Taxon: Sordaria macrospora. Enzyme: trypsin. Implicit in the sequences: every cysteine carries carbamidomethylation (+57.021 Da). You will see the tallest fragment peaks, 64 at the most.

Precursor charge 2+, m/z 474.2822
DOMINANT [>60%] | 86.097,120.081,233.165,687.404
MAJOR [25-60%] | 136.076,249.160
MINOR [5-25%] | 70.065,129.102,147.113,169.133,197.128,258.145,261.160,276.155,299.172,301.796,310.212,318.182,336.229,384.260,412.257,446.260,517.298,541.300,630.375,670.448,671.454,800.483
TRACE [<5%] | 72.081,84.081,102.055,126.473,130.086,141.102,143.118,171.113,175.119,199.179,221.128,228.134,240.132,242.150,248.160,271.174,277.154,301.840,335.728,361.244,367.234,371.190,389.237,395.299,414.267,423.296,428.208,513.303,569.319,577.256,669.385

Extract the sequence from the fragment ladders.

The precursor appears at m/z 474.2822 with charge 2+; its neutral mass is 946.550 Da.

y-ion series, C-terminus onward, starting at 19.018 (water plus a proton):
y1 147.113: +128.095 = K
y2 276.155: +129.042 = E
y3 389.237: +113.082 = L/I
y4 446.260: +57.023 = G
y5 517.298: +71.038 = A
y6 630.375: +113.077 = L/I
y7 687.404: +57.029 = G
y8 800.483: +113.079 = L/I
Interval from the last y ion to the full peptide (MH+): 147.07 = F

The b-ion series, read from the N-terminus, with a start of 1.007 (one proton):
b2 261.160: +260.153 = tentatively F + L/I, order unknown
b3 318.182: +57.022 = G

The matched peptide reads FLGLAGIEK and has a calculated mass of 946.549 Da. Telling L from I takes more than these masses.

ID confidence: secure, 99%
Interpreted peaks: 84.081 [imm(K-NH3)], 86.097 [imm(L/I)], 102.055 [imm(E)], 120.081 [imm(F)], 129.102 [y1-H2O], 130.086 [y1-NH3], 143.118 [int. LG-CO], 147.113 [y1], 171.113 [int. LG], 233.165 [a2], 242.150 [int. GLA], 258.145 [y2-H2O], 261.160 [b2], 276.155 [y2], 299.172 [int. GLAG], 318.182 [b3], 371.190 [int. AGIE], 389.237 [y3], 446.260 [y4], 517.298 [y5], 630.375 [y6], 669.385 [y7-H2O], 687.404 [y7], 800.483 [y8]